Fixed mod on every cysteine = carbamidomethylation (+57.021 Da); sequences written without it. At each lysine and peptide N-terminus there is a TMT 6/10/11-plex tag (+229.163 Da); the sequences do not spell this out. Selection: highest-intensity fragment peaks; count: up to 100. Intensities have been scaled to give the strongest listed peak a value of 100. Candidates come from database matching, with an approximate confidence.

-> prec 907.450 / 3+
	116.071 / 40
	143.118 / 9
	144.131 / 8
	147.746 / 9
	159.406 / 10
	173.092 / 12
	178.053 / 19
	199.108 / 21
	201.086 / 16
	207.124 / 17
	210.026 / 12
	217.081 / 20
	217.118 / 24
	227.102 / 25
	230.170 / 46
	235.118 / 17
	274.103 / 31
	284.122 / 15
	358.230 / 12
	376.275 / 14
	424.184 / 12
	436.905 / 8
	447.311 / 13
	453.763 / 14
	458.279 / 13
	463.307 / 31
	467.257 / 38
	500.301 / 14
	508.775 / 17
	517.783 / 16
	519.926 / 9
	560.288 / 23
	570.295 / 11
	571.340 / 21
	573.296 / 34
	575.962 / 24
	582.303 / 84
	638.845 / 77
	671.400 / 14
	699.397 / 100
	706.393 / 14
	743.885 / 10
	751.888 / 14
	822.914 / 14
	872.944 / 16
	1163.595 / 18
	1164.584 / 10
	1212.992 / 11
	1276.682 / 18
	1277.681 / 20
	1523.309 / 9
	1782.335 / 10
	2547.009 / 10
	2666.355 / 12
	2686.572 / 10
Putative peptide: QAAAQPHTEIPEGTTAEEAGIGDTP
Certainty: very likely
Lower-ranked matches: n/a
Chemical formula: C112[13C]4H183N30[15N]O44 | Share of listed intensity explained: 69% | Bonds covered: 11 of 24 | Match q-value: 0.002 | Protein's organism: Homo sapiens | Peptide ends: one end was not made by the enzyme | Order taken from the database: P6-H7, P11-E12, G13-D23
Peak assignments:
699.397: b5+
582.303: b9++
638.845: b10++
230.170: intact tag
116.071: y1+
467.257: b7++
573.296: b9-H2O++
274.103: int GDT
227.102: int PE
217.118: y2+
571.340: b4+
199.108: y2-H2O+
217.081: int DT
1277.681: b10+ isotope
1276.682: b10+
1163.595: b9+
508.775: b8-H2O++
207.124: int PH-CO
235.118: int PH
872.944: b15-NH3++
517.783: b8++
201.086: int AE
284.122: int PEG
500.301: b3+
671.400: a5+
751.888: b12++
358.230: b1+
173.092: int TA

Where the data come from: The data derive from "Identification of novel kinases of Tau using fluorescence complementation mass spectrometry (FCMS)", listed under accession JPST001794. Taxonomy: Homo sapiens. Sample details: treatment: in vitro phosphorylation by ZAP70. Peptides were produced with trypsin as the protease.